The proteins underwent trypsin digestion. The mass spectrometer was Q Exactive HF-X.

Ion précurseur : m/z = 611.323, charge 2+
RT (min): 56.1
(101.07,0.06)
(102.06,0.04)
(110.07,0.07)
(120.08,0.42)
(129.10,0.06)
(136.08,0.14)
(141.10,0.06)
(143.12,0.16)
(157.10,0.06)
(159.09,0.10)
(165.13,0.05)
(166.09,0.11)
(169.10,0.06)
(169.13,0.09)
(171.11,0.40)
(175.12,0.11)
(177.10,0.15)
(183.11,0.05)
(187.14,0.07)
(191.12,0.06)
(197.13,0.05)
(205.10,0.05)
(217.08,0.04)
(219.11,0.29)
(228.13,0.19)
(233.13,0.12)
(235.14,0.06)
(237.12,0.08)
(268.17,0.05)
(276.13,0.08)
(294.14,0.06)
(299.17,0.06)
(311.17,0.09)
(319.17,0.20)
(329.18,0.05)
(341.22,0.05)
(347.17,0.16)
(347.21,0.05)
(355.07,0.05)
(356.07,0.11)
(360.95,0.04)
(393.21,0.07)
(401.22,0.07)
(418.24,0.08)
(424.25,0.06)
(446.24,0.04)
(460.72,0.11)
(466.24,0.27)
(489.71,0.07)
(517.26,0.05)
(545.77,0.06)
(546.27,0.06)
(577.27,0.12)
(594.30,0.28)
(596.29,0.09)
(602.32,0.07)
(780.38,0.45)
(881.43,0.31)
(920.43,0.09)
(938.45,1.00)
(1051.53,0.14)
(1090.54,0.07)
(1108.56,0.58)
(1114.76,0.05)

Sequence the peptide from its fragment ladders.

Precursor: m/z 611.323; charge: 2+; neutral mass: 1220.631 Da.

y ladder (C-terminus first), start = water + proton (19.018):
y1 175.12: +156.10 = R
y3 319.17: +144.05 = a gap, perhaps G + S
y4 466.24: +147.07 = F
y5 594.30: +128.06 = Q
y6 780.38: +186.08 = W
y7 881.43: +101.05 = T
y8 938.45: +57.02 = G
y9 1051.53: +113.08 = L/I
y10 1108.56: +57.03 = G
Step from the last y ion to MH+: 113.08 = L/I

Reading from the N-terminal end, the b series starts at a proton (1.007):
b2 171.11: +170.10 = a gap, perhaps A + V, or G + L/I
b4 341.22: +170.11 = a gap, perhaps A + V, or G + L/I

Reading, N- to C-terminus: LGLGTWQF(144.05 Da)R (unresolved stretches are given as masses). L = Leu or Ile.

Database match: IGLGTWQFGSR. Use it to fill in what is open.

144.05 Da is GS, whose residues add up to 144.053.
The whole peptide comes to 1220.630 Da, against 1220.631 measured.

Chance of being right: 99%
Fragment annotation:
938.45  y8
1108.56  y10
780.38  y6
120.08  Imm-F
171.11  b2
881.43  y7
594.30  y5
466.24  y4
319.17  y3
228.13  internal GLG
143.12  a2
177.10  internal FG-CO
1051.53  y9
577.27  y5-NH3
460.72  y8-H2O 2+
175.12  y1
159.09  Imm-W
920.43  y8-H2O
276.13  internal QF
602.32  prec-H2O 2+
1090.54  y10-H2O
546.27  y10-NH3 2+
101.07  Imm-Q
545.77  y10-H2O 2+
424.25  b5-H2O
517.26  y9-H2O 2+
205.10  internal FG
329.18  internal GLGT
341.22  b4